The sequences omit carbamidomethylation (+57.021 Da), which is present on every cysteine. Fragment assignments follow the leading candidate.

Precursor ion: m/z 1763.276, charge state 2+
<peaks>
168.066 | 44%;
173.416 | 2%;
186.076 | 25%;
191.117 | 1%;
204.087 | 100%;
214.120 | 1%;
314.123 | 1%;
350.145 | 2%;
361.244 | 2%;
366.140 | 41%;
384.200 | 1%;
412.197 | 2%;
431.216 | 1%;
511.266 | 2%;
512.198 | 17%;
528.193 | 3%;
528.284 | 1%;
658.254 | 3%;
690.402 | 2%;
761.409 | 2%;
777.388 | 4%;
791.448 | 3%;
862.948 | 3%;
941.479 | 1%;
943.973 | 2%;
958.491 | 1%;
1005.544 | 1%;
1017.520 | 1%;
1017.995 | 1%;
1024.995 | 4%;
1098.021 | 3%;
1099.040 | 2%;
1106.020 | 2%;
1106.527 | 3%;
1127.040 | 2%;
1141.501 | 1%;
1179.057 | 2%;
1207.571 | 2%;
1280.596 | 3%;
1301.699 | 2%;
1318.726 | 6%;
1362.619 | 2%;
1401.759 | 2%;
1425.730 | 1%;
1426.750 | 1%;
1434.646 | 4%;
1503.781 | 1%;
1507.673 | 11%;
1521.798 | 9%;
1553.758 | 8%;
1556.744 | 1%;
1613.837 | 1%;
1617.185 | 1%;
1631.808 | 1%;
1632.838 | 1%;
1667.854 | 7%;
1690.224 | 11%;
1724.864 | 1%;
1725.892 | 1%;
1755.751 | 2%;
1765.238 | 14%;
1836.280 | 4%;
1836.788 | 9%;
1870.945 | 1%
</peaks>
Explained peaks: 361.244 y3, 690.402 y6, 791.448 y7, 528.284 b4, 958.491 b8, 412.197 b3-17, 511.266 b4-17, 941.479 b8-17, 168.066 oxonium HexNAc-2H2O, 186.076 oxonium HexNAc-H2O, 204.087 oxonium HexNAc, 366.140 oxonium HexHexNAc, 512.198 oxonium HexHexNAcFuc, 528.193 oxonium Hex2HexNAc, 761.409 Y1^2, 862.948 Y2^2, 943.973 Y3^2, 1024.995 Y4^2, 1106.020 Y5^2, 1318.726 Y0, 1521.798 Y1, 1667.854 Y1+Fuc, 1724.864 Y2, 1870.945 Y2+Fuc, 214.120 internal-NV, 1106.527 Y5^2+i
Candidate: KWNVTSLETLK carrying about 2206 Da of N-glycan of unsettled composition, taking the precursor as the M+1 isotope peak
ID confidence: 90%
Precursor neutral mass: 3524.537 Da

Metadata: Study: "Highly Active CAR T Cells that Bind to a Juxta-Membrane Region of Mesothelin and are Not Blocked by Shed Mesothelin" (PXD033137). Biological source: Homo sapiens. Sample conditions: extract: anti-MSLN affinity-purified shed MSLN, trypsin digest; fraction: fraction 4. Proteolytic enzyme: trypsin. The instrument was Orbitrap Fusion.